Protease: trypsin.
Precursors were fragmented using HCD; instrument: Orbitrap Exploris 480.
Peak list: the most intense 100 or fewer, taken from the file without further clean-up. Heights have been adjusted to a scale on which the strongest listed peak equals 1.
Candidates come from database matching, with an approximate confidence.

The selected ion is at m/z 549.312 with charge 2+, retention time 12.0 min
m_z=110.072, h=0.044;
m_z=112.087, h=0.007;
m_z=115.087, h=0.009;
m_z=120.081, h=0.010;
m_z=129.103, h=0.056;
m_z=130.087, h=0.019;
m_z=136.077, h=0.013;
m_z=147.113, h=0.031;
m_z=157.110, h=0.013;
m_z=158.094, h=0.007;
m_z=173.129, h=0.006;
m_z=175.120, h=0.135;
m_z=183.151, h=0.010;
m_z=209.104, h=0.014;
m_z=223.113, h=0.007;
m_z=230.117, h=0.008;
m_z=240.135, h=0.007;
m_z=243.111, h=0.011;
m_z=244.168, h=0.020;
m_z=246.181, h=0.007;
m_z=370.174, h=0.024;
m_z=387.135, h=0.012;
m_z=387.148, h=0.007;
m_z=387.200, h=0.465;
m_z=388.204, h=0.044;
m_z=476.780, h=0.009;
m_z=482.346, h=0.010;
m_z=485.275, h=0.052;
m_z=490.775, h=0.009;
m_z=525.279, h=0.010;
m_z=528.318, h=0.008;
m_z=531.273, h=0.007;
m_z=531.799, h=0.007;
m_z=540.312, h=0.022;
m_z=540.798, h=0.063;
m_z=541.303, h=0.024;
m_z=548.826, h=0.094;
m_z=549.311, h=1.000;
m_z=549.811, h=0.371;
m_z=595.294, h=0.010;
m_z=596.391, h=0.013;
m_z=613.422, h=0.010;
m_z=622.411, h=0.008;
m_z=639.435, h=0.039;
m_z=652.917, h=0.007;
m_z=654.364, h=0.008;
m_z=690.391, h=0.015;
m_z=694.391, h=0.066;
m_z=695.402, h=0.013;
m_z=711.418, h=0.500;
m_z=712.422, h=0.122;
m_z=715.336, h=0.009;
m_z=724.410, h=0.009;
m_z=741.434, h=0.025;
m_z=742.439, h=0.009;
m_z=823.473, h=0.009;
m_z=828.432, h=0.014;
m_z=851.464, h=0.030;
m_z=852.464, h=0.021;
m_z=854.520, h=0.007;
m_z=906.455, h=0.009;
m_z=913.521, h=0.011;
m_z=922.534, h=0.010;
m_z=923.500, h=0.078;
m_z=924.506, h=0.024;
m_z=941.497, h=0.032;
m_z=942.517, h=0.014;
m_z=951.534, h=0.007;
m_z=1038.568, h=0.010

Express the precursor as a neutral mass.
1096.609 Da, which is the difference m/z − 1.00728 multiplied by 2.

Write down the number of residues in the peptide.
9 residues in total.

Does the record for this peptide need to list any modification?
Negative.

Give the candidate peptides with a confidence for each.
RLIVNDPDR [near certain]

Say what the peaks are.
y1 175.120, y3 387.200, y6 715.336, y7 828.432, b4 482.346, b5 596.391, b6 711.418, b8 923.500, y1-H2O 157.110, y1-NH3 158.094, y3-NH3 370.174, b6-NH3 694.391, precursor-NH3^2 540.798, precursor^2 549.311, imm(R-NH3) 112.087, y3 iso1 388.204, precursor-NH3^2 iso1 541.303, precursor^2 iso1 549.811, b6 iso1 712.422, b8 iso1 924.506

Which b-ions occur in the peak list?
b4, b5, b6 and b8.